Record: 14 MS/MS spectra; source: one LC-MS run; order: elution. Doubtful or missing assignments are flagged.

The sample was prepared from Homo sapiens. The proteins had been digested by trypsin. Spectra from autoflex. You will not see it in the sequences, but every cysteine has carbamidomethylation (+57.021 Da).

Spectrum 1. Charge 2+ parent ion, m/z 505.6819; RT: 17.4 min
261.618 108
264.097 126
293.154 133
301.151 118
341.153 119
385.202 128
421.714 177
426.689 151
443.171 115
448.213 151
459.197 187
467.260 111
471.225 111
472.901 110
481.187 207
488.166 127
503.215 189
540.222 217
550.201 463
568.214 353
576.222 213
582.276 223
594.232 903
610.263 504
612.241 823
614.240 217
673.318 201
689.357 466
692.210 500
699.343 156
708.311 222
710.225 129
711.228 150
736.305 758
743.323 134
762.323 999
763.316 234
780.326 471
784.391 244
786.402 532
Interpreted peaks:
301.151 → y3 +PAN
710.225 → b6
612.241 → b6-H3PO4
692.210 → b6-H2O
780.326 → b8-H3PO4
Call: TS[Phospho]PPCSPAN
Confidence: 40%
Not ruled out: TSPPCS[Phospho]PAN [10%]
The fragments leave the site open.
Precursor neutral mass: 1009.349 Da

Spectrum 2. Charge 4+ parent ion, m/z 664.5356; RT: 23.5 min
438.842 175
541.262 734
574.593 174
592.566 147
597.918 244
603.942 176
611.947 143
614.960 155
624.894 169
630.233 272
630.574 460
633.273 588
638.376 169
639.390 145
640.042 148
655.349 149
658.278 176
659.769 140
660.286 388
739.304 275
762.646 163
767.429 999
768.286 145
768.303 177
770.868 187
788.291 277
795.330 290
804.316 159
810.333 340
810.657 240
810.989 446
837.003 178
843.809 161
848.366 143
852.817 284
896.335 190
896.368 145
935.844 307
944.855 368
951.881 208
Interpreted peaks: none made
Call: no peptide assigned
Precursor neutral mass: 2654.113 Da

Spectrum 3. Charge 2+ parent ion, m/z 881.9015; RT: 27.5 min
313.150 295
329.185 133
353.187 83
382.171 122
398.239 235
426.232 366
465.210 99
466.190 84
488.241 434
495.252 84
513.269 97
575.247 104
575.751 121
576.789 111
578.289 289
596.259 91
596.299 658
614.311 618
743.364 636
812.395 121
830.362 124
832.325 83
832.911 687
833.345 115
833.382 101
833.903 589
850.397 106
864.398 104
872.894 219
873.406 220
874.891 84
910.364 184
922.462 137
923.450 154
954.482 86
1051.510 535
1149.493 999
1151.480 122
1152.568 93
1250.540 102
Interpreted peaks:
488.241 → y4
743.364 → y7 +PSA
910.364 → y8 +S[Phospho]
1149.493 → y11 +PAA
575.247 → y11²⁺
1250.540 → y12 +T
833.382 → y16²⁺
313.150 → b3 +PSQ
426.232 → b4 +L
513.269 → b5 +S
614.311 → b6 +T
812.395 → y8-H3PO4
1051.510 → y11-H3PO4
1152.568 → y12-H3PO4
576.789 → y12-H3PO4²⁺
495.252 → b5-H2O
596.299 → b6-H2O
922.462 → b10-H3PO4
398.239 → a4
832.911 → p-H3PO4²⁺
872.894 → p-H2O²⁺
575.751 → y11²⁺ 13C
Call: PSQLSTPAAS[Phospho]PSASEPR
Confidence: 99%
Cleavages seen: 8 of 16; Precursor neutral mass: 1761.788 Da

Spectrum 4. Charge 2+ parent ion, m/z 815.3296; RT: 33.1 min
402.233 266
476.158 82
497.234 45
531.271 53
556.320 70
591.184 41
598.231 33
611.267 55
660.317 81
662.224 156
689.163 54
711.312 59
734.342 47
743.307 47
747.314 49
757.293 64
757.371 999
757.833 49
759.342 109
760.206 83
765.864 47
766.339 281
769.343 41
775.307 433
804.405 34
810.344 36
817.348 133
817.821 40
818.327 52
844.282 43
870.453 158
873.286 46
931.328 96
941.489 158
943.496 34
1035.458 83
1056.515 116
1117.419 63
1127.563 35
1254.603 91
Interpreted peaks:
402.233 → y4
531.271 → y5 +E
660.317 → y6 +E
757.371 → y7 +P
870.453 → y8 +L
941.489 → y9 +A
1056.515 → y10 +D
1127.563 → y11 +A
689.163 → b6
760.206 → b7 +A
873.286 → b8 +L
476.158 → b5-H3PO4
591.184 → b6-H3PO4
662.224 → b7-H3PO4
775.307 → b8-H3PO4
766.339 → p-H3PO4²⁺
611.267 → int PEEPSA
Call: M[Oxidation]MGS[Phospho]ADALPEEPSAK
Confidence: 70%
Not ruled out: MM[Oxidation]GS[Phospho]ADALPEEPSAK [30%]
The fragments leave the site open.
Precursor neutral mass: 1628.645 Da

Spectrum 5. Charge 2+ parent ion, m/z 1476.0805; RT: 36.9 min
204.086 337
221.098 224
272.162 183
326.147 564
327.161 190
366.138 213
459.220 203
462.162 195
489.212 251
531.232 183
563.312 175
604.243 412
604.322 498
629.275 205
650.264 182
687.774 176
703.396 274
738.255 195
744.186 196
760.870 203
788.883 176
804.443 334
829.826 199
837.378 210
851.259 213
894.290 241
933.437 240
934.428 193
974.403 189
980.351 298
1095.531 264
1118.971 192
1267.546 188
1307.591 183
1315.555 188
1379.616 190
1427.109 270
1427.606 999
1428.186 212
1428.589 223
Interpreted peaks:
604.322 → y6
703.396 → y7 +V
804.443 → y8 +T
326.147 → b3 +STH
489.212 → b4 +Y
1427.109 → p-H3PO4²⁺
Call: STHYCSQDQLT[Phospho]DEEEEDTVSAADLK
Confidence: 30%
Not ruled out: STHYCS[Phospho]QDQLTDEEEEDTVSAADLK [25%]
The fragments leave the site open.
Precursor neutral mass: 2950.146 Da

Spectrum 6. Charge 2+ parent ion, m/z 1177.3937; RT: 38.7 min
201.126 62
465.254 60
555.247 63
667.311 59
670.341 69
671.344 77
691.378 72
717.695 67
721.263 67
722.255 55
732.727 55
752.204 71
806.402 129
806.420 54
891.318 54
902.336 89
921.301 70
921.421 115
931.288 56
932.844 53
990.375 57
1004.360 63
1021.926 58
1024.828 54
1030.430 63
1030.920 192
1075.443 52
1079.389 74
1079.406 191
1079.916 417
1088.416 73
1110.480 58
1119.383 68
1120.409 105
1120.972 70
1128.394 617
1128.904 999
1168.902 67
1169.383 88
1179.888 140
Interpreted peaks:
691.378 → y6
806.402 → y7 +D
921.421 → y8 +D
555.247 → b5-H3PO4
722.255 → b6-H3PO4
1128.394 → p-H3PO4²⁺
1168.902 → p-NH3²⁺
1128.904 → p-H3PO4²⁺ 13C
Call: RVDS[Phospho]DS[Phospho]DS[Phospho]DSEDDINSVMK
Confidence: 45%
Not ruled out: RVDS[Phospho]DS[Phospho]DSDS[Phospho]EDDINSVMK [20%]; RVDS[Phospho]DSDS[Phospho]DS[Phospho]EDDINSVMK [5%]
The fragments leave the site open.
Precursor neutral mass: 2352.773 Da

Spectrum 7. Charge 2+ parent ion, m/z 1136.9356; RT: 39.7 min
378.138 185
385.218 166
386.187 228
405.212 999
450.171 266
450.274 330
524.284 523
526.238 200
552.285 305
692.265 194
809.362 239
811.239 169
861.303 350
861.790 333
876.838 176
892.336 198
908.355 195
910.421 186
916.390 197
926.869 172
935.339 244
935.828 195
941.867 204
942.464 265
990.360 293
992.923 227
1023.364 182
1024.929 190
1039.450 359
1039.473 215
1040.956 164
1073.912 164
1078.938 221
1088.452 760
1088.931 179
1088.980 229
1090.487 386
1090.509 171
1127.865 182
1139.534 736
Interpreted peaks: none made
Call: unidentified
Precursor neutral mass: 2271.857 Da

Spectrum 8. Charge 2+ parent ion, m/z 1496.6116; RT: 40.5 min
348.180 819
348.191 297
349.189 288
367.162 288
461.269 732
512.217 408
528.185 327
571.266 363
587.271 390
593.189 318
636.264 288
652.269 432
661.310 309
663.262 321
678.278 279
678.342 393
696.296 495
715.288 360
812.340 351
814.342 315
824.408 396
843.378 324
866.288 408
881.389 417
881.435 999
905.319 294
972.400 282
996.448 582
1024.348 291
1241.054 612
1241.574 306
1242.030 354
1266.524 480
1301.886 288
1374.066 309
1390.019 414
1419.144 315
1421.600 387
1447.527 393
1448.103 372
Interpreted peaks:
348.191 → y3 +NSK
461.269 → y4 +I
824.408 → y7 +FSE
881.435 → y8 +G
996.448 → y9 +N[Deamidated]
696.296 → b8-H3PO4
905.319 → b9-H2O
Call: GES[Phospho]ASPANEEITEEQNGTAN[Deamidated]GFSEINSK with an M+1 precursor
Confidence: 45%
Not ruled out: GESASPANEEITEEQNGT[Phospho]ANGFSEINSK with an M+2 precursor [10%]
Precursor neutral mass: 2991.209 Da (M+1 peak)

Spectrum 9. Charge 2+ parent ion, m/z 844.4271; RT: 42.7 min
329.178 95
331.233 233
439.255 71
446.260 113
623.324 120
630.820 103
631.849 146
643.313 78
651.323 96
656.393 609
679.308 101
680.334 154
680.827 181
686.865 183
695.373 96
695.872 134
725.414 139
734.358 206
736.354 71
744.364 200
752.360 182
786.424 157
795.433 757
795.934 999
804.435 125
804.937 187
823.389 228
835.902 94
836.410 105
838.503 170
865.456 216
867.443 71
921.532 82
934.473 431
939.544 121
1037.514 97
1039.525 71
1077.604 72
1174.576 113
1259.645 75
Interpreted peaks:
331.233 → y3 +LAK
446.260 → y4 +D
656.393 → y6 +PL
823.389 → y7 +S[Phospho]
1037.514 → y9 +TI
1174.576 → y10 +H
680.334 → y12²⁺ +GQ
744.364 → y13²⁺ +Q
329.178 → b3 +SIQ
651.323 → b6 +GQH
752.360 → b7 +T
865.456 → b8 +I
679.308 → b12²⁺
725.414 → y7-H3PO4
838.503 → y8-H3PO4
939.544 → y9-H3PO4
643.313 → y11-NH3²⁺
695.373 → y13-H3PO4²⁺
734.358 → b7-H2O
934.473 → b9-H3PO4
1259.645 → b12-H3PO4
686.865 → b13-H3PO4²⁺
623.324 → a6
795.433 → p-H3PO4²⁺
835.902 → p-NH3²⁺
439.255 → int PLDL
695.872 → y13-H3PO4²⁺ 13C
795.934 → p-H3PO4²⁺ 13C
836.410 → p-NH3²⁺ 13C
Call: SIQGQHTIS[Phospho]PLDLAK
Confidence: 99%
Cleavages seen: 9 of 14; Precursor neutral mass: 1686.840 Da; Termini: one end was not made by the enzyme

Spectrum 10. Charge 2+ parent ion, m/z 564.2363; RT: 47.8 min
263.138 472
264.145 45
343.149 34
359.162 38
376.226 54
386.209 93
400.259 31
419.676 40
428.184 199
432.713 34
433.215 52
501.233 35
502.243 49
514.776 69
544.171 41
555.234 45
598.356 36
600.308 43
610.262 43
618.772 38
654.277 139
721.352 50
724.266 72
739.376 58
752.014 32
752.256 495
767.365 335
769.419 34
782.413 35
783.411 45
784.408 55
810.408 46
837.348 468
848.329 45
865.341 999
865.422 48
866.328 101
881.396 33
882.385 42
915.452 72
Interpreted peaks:
263.138 → y2 +PF
359.162 → b3 +RSD
752.256 → b6 +S[Phospho]PE
865.341 → b7 +I
866.328 → y7-H2O
428.184 → b4-H3PO4
654.277 → b6-H3PO4
767.365 → b7-H3PO4
432.713 → b8-H3PO4²⁺
724.266 → a6
837.348 → a7
555.234 → p-H2O²⁺
Call: RSDS[Phospho]PEIPF
Confidence: 98%
Cleavages seen: 3 of 8; Precursor neutral mass: 1126.458 Da; Termini: one end was not made by the enzyme

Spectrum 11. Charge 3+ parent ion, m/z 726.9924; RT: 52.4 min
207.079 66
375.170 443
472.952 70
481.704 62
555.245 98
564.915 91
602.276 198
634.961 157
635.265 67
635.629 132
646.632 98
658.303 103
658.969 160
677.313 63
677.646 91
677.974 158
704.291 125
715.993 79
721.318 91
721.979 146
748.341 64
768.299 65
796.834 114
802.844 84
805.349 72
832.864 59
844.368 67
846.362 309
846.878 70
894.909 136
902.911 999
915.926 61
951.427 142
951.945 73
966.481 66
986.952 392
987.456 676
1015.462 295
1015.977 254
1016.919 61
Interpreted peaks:
207.079 → y2 +GM
375.170 → y4 +PA
635.265 → b12²⁺
796.834 → b14²⁺ +HW
846.362 → b15²⁺ +V
902.911 → b16²⁺ +L
951.427 → b17²⁺ +P
986.952 → b18²⁺ +A
1015.462 → b19²⁺ +G
966.481 → b19-H3PO4²⁺
721.318 → p-NH3³⁺
987.456 → b18²⁺ 13C
Call: LSSESHHGGS[Phospho]PIHWVLPAGM
Confidence: 60%
Not ruled out: LS[Phospho]SESHHGGSPIHWVLPAGM [5%]; LSSES[Phospho]HHGGSPIHWVLPAGM [5%]; LSS[Phospho]ESHHGGSPIHWVLPAGM [5%]
The fragments leave the site open.
Precursor neutral mass: 2177.955 Da

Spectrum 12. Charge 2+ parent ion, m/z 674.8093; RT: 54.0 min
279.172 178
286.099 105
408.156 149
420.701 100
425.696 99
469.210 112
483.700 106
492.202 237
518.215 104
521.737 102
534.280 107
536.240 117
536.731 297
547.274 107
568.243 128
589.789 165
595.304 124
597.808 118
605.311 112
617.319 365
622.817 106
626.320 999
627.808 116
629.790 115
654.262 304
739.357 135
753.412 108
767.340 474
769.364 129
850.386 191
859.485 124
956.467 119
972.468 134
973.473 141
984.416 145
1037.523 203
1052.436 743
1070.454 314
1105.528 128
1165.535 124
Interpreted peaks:
279.172 → y2 +LF
654.262 → b6
767.340 → b7 +L
1070.454 → b10 +TDS
492.202 → b4-H2O
850.386 → b8-H2O
425.696 → b8-H2O²⁺
483.700 → b9-NH3²⁺
972.468 → b10-H3PO4
1052.436 → b10-H2O
1165.535 → b11-H2O
973.473 → b10-H3PO4 13C
Call: RVS[Phospho]SSGLTDSLF
Confidence: 20%
Not ruled out: RVSS[Phospho]SGLTDSLF [20%]; RVSSS[Phospho]GLTDSLF [15%]
The fragments leave the site open.
Precursor neutral mass: 1347.604 Da

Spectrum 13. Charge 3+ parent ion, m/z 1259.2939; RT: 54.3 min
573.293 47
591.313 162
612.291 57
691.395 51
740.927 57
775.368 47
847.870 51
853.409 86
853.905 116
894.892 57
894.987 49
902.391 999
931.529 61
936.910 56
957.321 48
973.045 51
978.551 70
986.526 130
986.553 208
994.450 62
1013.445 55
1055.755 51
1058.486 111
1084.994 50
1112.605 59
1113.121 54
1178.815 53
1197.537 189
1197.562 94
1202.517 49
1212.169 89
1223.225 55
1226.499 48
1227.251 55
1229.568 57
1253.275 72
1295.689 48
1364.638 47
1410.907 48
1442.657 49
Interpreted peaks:
1013.445 → y9
902.391 → y17²⁺
994.450 → y19²⁺ +AL
1197.537 → y23²⁺
691.395 → b15²⁺
986.553 → b21²⁺
853.409 → y17-H3PO4²⁺
1253.275 → p-NH3³⁺
591.313 → int PPPDAL
853.905 → y17-H3PO4²⁺ 13C
Call: KPPGTPPPSALPLGAPPPDALPPGPTPEDS[Phospho]PSLETGSR with an M+1 precursor
Confidence: 15%
Not ruled out: KPPGTPPPSALPLGAPPPDALPPGPTPEDSPS[Phospho]LETGSR with an M+1 precursor [5%]; KPPGTPPPSALPLGAPPPDALPPGPTPEDSPSLETGS[Phospho]R with an M+1 precursor [5%]
The fragments leave the site open.
Precursor neutral mass: 3774.860 Da (M+1 peak)

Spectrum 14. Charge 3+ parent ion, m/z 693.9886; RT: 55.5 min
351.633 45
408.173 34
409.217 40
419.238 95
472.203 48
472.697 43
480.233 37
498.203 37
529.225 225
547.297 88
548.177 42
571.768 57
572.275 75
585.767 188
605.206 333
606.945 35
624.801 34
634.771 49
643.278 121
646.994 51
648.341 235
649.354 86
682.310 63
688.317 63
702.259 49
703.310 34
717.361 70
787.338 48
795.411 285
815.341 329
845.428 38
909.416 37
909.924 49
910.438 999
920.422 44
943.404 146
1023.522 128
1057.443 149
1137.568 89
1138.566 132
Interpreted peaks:
419.238 → y3 +RPF
547.297 → y4 +Q
648.341 → y5 +T
795.411 → y6 +F
910.438 → y7 +D
1023.522 → y8 +I
1137.568 → y9 +N
605.206 → b6
702.259 → b7 +P
351.633 → b7²⁺
815.341 → b8 +L
408.173 → b8²⁺
943.404 → b9 +Q
472.203 → b9²⁺
1057.443 → b10 +N
529.225 → b10²⁺
585.767 → b11²⁺ +I
643.278 → b12²⁺ +D
909.416 → b16²⁺
624.801 → y10-NH3²⁺
717.361 → b8-H3PO4
845.428 → b9-H3PO4
480.233 → b10-H3PO4²⁺
634.771 → b12-NH3²⁺
688.317 → p-NH3³⁺
909.924 → b16²⁺ 13C
Call: SHS[Phospho]VGGPLQNIDFTQRPF
Confidence: 65%
Not ruled out: S[Phospho]HSVGGPLQNIDFTQRPF [30%]
The fragments leave the site open.
Precursor neutral mass: 2078.944 Da